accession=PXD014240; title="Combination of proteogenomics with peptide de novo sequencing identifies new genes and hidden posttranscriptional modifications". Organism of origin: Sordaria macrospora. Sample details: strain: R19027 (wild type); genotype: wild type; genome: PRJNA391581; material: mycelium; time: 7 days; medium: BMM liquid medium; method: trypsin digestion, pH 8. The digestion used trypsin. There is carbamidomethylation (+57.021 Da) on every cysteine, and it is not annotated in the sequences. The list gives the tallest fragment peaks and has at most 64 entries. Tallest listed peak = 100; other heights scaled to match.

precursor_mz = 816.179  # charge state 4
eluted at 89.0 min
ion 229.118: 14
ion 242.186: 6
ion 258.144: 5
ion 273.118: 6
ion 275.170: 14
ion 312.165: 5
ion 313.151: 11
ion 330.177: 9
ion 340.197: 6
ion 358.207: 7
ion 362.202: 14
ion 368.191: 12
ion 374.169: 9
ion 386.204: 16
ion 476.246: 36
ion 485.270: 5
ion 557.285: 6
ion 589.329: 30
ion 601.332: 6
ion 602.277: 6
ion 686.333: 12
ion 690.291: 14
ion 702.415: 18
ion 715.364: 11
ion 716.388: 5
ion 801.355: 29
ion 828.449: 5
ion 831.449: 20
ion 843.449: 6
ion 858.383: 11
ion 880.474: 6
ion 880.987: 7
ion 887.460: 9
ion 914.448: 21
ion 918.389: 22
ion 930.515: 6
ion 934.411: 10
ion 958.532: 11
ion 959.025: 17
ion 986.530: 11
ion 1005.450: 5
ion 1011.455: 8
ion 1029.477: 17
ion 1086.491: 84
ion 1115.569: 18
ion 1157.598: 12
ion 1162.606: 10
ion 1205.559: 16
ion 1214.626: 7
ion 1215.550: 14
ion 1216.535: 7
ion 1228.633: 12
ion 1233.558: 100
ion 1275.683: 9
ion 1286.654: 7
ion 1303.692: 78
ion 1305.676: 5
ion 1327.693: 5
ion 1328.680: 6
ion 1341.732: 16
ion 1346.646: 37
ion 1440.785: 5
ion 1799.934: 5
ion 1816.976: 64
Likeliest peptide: DLAKEEDIDGFLVGGASLKPEFVEIINSKQ (confident, 99%)
Modifications: none; Chemical formula: C146H233N35O49; Calculated monoisotopic mass: 3260.6816 Da; Intensity explained: 74%; Bond coverage: 20 of 29; Protein: Triosephosphate isomerase (SMACR_02004, A0A8S8ZJU5); Organism: Sordaria macrospora; Residues the ladder does not order: D1-L2, A3-E5, G15-L18, P20-F22, K29-Q30
What each peak is:
- b2, 229.118
- internal-LK, 242.186
- y2-NH3, 258.144
- internal-GGAS, 273.118
- y2, 275.170
- internal-NSK-H2O, 312.165
- internal-NSK, 330.177
- y3, 362.202
- internal-PEF, 374.169
- y4, 476.246
- b5, 557.285
- y5, 589.329
- internal-PEFVE, 602.277
- b6, 686.333
- y6, 702.415
- internal-PEFVEI, 715.364
- y12(2+), 716.388
- b7, 801.355
- y7, 831.449
- y15-NH3(2+), 843.449
- y16(2+), 880.474
- b8, 914.448
- y8, 930.515
- y18(2+), 958.532
- b9-H2O, 1011.455
- b9, 1029.477
- b10, 1086.491
- b22-H2O(2+), 1157.598
- a11, 1205.559
- b11-H2O, 1215.550
- b11-NH3, 1216.535
- b11, 1233.558
- y11-NH3, 1286.654
- y11, 1303.692
- b25-NH3(2+), 1328.680
- b12, 1346.646
- y17-NH3, 1799.934
- y17, 1816.976